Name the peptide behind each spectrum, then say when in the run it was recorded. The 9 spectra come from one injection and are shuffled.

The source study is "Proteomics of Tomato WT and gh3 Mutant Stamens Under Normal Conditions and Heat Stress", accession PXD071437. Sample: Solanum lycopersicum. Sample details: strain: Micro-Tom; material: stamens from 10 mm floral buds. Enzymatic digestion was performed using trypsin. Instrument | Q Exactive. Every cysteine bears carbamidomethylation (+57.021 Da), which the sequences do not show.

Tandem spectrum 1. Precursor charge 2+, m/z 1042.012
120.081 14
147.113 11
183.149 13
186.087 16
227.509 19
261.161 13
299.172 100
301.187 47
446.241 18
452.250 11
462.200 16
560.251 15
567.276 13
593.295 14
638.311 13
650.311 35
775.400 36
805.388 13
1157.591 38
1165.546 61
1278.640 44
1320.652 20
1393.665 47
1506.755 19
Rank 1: NALFMIDIGQNDLADSFAK
Posterior probability: 0.99
Identified fragments: 120.081 (immonium F), 147.113 (y1), 186.087 (b2), 261.161 (int. LF), 299.172 (b3), 446.241 (b4), 452.250 (y4), 560.251 (b5-NH3), 567.276 (y5), 638.311 (y6), 805.388 (b7), 1165.546 (y11), 1278.640 (y12), 1393.665 (y13), 1506.755 (y14)
RT (min): 101.7

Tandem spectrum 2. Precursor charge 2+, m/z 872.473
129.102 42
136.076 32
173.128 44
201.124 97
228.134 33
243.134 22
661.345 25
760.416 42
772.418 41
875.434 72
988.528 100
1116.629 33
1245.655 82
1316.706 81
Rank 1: TVVQAEKLDVMLQNR
Posterior probability: 0.99
Identified fragments: 173.128 (a2), 201.124 (b2), 228.134 (int. VQ), 661.345 (y5), 760.416 (y6), 772.418 (y13^2+), 875.434 (y7), 988.528 (y8), 1116.629 (y9), 1245.655 (y10), 1316.706 (y11)
RT (min): 63.8

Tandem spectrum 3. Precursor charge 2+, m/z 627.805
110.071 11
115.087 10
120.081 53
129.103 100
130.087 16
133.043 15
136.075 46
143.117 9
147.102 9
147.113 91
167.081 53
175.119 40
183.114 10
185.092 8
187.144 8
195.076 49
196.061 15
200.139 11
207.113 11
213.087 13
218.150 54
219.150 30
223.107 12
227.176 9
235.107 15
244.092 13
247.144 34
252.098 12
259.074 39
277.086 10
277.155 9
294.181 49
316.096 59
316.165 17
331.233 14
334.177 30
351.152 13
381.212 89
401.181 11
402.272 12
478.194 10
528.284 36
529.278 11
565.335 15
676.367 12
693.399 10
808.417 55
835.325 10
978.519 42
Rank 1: EM(ox)GLDQYAIAK
Posterior probability: 0.99
Identified fragments: 129.103 (y1-H2O), 130.087 (y1-NH3), 136.075 (immonium Y), 147.113 (y1), 200.139 (y2-H2O), 213.087 (b2-CH4SO), 218.150 (y2), 259.074 (b2-H2O), 277.086 (b2), 316.096 (b3-H2O), 331.233 (y3), 402.272 (y4), 478.194 (int. DQYA), 565.335 (y5), 676.367 (y6-NH3), 693.399 (y6), 808.417 (y7), 835.325 (b7-H2O), 978.519 (y9)
RT (min): 49.9

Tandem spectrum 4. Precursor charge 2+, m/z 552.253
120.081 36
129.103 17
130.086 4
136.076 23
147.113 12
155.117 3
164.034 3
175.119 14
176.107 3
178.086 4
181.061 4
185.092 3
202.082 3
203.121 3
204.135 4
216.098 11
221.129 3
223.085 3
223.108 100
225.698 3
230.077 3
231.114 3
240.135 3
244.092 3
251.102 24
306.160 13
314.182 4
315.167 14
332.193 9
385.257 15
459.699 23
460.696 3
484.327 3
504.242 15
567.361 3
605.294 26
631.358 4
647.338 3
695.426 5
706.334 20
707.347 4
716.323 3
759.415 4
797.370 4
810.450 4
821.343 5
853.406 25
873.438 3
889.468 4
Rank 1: SYFTTGDQGK
Posterior probability: 0.99
Identified fragments: 120.081 (immonium F), 129.103 (y1-H2O), 130.086 (y1-NH3), 136.076 (immonium Y), 147.113 (y1), 204.135 (y2), 216.098 (int. DQ-CO), 223.108 (a2), 244.092 (int. DQ), 251.102 (b2), 314.182 (y3-H2O), 315.167 (y3-NH3), 332.193 (y3), 504.242 (y5), 605.294 (y6), 706.334 (y7), 853.406 (y8)
RT (min): 35.8

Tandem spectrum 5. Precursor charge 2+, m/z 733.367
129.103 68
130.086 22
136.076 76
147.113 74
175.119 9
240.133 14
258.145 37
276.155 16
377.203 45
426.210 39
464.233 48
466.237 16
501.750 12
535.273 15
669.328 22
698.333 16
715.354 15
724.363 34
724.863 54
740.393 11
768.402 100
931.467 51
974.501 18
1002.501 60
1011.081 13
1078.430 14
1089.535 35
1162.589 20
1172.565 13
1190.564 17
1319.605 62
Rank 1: RPGDATAVYASTEK
Posterior probability: 0.99
Identified fragments: 129.103 (y1-H2O), 130.086 (y1-NH3), 136.076 (immonium Y), 147.113 (y1), 258.145 (y2-H2O), 276.155 (y2), 377.203 (y3), 426.210 (b4), 464.233 (y4), 466.237 (b9^2+), 501.750 (b10^2+), 535.273 (y5), 669.328 (b7), 698.333 (y6), 724.363 (prec-H2O^2+), 724.863 (prec-NH3^2+), 768.402 (b8), 931.467 (b9), 974.501 (a10), 1002.501 (b10), 1089.535 (b11), 1162.589 (a12), 1172.565 (b12-H2O), 1190.564 (b12), 1319.605 (b13)
RT (min): 31.6

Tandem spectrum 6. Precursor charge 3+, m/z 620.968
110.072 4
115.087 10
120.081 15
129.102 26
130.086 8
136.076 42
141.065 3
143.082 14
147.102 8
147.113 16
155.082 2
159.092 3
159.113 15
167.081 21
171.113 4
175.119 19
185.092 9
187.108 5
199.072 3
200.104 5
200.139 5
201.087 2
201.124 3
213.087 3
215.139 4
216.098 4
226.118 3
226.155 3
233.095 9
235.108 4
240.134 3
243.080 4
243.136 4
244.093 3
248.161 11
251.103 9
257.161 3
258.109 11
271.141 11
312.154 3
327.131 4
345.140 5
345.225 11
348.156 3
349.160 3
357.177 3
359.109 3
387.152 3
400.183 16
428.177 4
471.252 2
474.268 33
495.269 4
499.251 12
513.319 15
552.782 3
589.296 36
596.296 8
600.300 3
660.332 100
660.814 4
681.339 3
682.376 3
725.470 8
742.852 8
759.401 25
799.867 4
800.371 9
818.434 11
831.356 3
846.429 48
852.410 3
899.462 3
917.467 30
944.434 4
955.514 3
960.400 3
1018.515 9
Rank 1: AAQEVTNETASVADEAVR
Posterior probability: 0.99
Identified fragments: 115.087 (a2), 143.082 (b2), 159.113 (int. SV-CO), 171.113 (int. VA), 175.119 (y1), 187.108 (int. SV), 200.104 (int. AQ), 201.087 (int. EA), 201.124 (int. VT), 216.098 (int. TN), 244.093 (int. NE), 257.161 (y2-NH3), 258.109 (int. QE), 271.141 (b3), 327.131 (int. TNE-H2O), 345.140 (int. TNE), 345.225 (y3), 357.177 (int. QEV), 387.152 (int. ADEA), 400.183 (b4), 474.268 (y4), 499.251 (b5), 589.296 (y5), 600.300 (b6), 660.332 (y6), 759.401 (y7), 846.429 (y8), 899.462 (y9-H2O), 917.467 (y9), 944.434 (b9), 1018.515 (y10)
RT (min): 50.5

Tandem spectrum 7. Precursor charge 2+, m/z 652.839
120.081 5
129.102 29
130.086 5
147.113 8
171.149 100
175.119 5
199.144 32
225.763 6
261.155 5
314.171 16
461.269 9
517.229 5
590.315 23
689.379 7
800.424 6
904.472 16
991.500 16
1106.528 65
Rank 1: VVDSSQVESLNK
Posterior probability: 0.99
Identified fragments: 129.102 (y1-H2O), 130.086 (y1-NH3), 147.113 (y1), 171.149 (a2), 199.144 (b2), 261.155 (y2), 314.171 (b3), 461.269 (y4), 590.315 (y5), 689.379 (y6), 904.472 (y8), 991.500 (y9), 1106.528 (y10)
RT (min): 37.6

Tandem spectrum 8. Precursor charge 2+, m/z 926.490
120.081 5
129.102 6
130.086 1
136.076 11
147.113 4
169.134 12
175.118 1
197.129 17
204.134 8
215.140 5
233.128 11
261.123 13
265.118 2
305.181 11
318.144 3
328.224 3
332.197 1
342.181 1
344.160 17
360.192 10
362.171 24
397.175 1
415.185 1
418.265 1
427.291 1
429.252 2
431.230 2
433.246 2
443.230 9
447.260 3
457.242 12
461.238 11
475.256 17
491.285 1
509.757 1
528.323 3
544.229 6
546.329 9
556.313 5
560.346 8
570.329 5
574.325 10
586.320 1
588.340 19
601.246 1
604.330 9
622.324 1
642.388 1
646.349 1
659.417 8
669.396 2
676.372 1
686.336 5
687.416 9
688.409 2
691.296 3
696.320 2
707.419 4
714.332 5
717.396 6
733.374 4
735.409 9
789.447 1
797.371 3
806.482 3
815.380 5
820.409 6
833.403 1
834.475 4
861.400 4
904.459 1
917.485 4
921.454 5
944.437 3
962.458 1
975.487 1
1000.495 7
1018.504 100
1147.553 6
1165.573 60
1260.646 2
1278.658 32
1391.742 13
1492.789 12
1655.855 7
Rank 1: VPYTLLFPTSEEGLTGK
Posterior probability: 0.99
Identified fragments: 120.081 (immonium F), 129.102 (y1-H2O), 130.086 (y1-NH3), 136.076 (immonium Y), 147.113 (y1), 169.134 (a2), 197.129 (b2), 204.134 (y2), 215.140 (int. TL), 233.128 (int. PY-CO), 261.123 (int. PY), 265.118 (int. YT), 305.181 (y3), 328.224 (int. TLL), 332.197 (a3), 342.181 (b3-H2O), 344.160 (int. PYT-H2O), 360.192 (b3), 362.171 (int. PYT), 415.185 (int. PTSE), 418.265 (y4), 433.246 (a4), 443.230 (b4-H2O), 461.238 (b4), 475.256 (int. PYTL), 491.285 (int. YTLL), 509.757 (y10^2+), 544.229 (int. PTSEE), 546.329 (a5), 556.313 (b5-H2O), 574.325 (b5), 586.320 (y6-H2O), 588.340 (int. PYTLL), 601.246 (int. PTSEEG), 604.330 (y6), 669.396 (b6-H2O), 733.374 (y7), 735.409 (int. PYTLLF), 806.482 (a7), 820.409 (y8), 834.475 (b7), 917.485 (prec-H2O^2+), 921.454 (y9), 1000.495 (y10-H2O), 1018.504 (y10), 1147.553 (y11-H2O), 1165.573 (y11), 1260.646 (y12-H2O), 1278.658 (y12), 1391.742 (y13), 1492.789 (y14), 1655.855 (y15)
RT (min): 87.6

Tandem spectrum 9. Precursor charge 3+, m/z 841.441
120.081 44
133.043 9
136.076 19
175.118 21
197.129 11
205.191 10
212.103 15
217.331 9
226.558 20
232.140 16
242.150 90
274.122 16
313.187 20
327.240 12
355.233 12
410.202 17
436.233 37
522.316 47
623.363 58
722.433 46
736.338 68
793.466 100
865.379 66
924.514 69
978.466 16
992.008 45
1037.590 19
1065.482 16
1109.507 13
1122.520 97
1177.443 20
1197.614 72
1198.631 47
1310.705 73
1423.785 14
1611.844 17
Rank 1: GALIANPNCSTIICLMAVTPLHR
Posterior probability: 0.99
Identified fragments: 133.043 (immonium C(cam)), 175.118 (y1), 212.103 (int. NP), 242.150 (b3), 274.122 (int. IC), 327.240 (a4), 355.233 (b4), 522.316 (y4), 623.363 (y5), 722.433 (y6), 793.466 (y7), 924.514 (y8), 992.008 (y17^2+), 1037.590 (y9), 1197.614 (y10), 1310.705 (y11), 1423.785 (y12), 1611.844 (y14)
Further peaks fit a co-eluting peptide: SGAFGSYNYDDLIGSLEGNEGFGR, charge 3, m/z 842.38; its peaks: 232.140 (y2), 436.233 (y4), 736.338 (y7), 865.379 (y8), 978.466 (y9), 1122.520 (y11), 1177.443 (b11)
RT (min): 97.0